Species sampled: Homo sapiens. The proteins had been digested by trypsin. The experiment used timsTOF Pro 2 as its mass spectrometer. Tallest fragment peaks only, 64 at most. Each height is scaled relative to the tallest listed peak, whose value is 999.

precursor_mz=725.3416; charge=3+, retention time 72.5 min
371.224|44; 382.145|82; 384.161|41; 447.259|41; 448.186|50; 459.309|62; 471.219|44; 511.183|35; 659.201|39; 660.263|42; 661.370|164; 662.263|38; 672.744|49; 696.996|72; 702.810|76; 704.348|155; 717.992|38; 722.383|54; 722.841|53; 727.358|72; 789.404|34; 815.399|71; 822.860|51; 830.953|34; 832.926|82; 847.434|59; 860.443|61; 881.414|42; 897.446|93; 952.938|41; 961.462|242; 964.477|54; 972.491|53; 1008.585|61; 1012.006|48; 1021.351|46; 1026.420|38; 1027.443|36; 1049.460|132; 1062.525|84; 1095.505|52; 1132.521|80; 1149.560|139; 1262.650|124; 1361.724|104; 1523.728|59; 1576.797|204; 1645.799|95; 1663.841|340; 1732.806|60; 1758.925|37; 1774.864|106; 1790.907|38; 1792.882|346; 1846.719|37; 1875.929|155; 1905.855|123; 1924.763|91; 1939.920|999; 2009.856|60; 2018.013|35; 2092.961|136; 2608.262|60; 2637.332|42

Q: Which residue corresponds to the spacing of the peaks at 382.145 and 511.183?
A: A residue mass of 129.043, that of glutamate (E), matches the observed gap of 129.038.

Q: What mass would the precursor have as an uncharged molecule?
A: 2173.003 Da, where the mass equals 3 times (m/z − 1.00728).

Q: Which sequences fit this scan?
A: SFM[+15.9949]ESGGTVLSTNWSDVGKR, 99%

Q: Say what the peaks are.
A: 1939.920 [y18], 1792.882 [y17], 1663.841 [y16], 961.462 [y18-H2O²⁺], 1576.797 [y15], 661.370 [y6], 1875.929 [y18-CH4SO], 1149.560 [y10], 1262.650 [y11], 1774.864 [y17-H2O], 1361.724 [y12], 1645.799 [y16-H2O], 1062.525 [y9], 382.145 [b3], 1132.521 [y10-NH3], 459.309 [y4], 847.434 [y7], 511.183 [b4]

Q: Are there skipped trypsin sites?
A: Yes; the enzyme missed 1, after K19.

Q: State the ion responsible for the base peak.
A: The ion at m/z 1939.920 is y18, corresponding to the last 18 residues (MESGGTVLSTNWSDVGKR), charge 1+.

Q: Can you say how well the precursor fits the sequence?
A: That is an error of -3.7 ppm, since the calculated m/z is 725.3443.